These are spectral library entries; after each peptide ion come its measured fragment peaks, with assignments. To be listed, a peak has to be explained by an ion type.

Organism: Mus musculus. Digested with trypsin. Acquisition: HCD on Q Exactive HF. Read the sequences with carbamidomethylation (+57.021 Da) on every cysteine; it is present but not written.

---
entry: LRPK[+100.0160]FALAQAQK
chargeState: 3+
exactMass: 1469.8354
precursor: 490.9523
mz_array: [101.071,120.081,129.102,130.086,147.113,157.133,175.120,185.128,200.103,253.166,258.144,270.192,271.140,275.171,289.176,298.181,313.187,326.171,346.208,371.715,407.234,456.257,457.242,474.264,528.281,545.302,567.362,577.343,595.356,658.387,714.434,729.426,742.424,813.463,926.538]
intensity_array: [153,999,298,120,164,136,111,63,250,260,157,163,70,130,112,133,63,86,290,57,90,49,133,112,50,459,43,61,221,267,114,99,190,255,43]
ion: ["Imm-Q","Imm-F","y1-18","y1-17","y1","internal-AL-28","b3-18(2+)","internal-AL","internal-AQ","b2-17","y2-17","b2","internal-AQA","y2","b4-18(2+)","b4(2+)","internal-LAQ","internal-PK[+100.0160]","y3","b5(2+)","b6(2+)","y4-18","y4-17","y4","y5-17","y5","a4","b4-18","b4","y6","a5","y7","b5","b6","b7"]
Match confidence: 99%